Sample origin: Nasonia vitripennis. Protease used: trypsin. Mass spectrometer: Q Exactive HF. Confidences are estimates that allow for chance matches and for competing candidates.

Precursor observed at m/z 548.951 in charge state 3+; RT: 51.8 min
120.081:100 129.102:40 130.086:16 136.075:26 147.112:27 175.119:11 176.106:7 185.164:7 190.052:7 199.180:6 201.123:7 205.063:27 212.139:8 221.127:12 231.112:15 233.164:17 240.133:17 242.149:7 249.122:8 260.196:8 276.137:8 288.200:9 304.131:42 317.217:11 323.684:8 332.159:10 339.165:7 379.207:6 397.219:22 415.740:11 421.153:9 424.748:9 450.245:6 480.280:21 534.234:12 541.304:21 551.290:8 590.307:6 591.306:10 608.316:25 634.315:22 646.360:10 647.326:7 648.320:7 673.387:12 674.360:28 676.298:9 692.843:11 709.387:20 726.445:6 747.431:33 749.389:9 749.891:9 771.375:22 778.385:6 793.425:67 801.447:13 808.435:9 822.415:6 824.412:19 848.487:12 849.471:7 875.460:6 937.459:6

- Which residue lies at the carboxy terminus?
  Lysine, written K.

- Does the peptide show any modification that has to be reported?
  None.

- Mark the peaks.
  120.081: imm. F | 129.102: y1-H2O | 674.360: b5 | 147.112: y1 | 136.075: imm. Y | 480.280: y4 | 709.387: y6 | 824.412: y7 | 233.164: a2 | 130.086: y1-NH3 | 692.843: y11^2 | 317.217: y3 | 591.306: y5-NH3 | 749.891: y12^2 13C | 749.389: y12^2 | 260.196: y2

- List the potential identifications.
  FLRQEFDTQYGLK
Match confidence: 0.99

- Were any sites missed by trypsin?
  missed=1; after R3.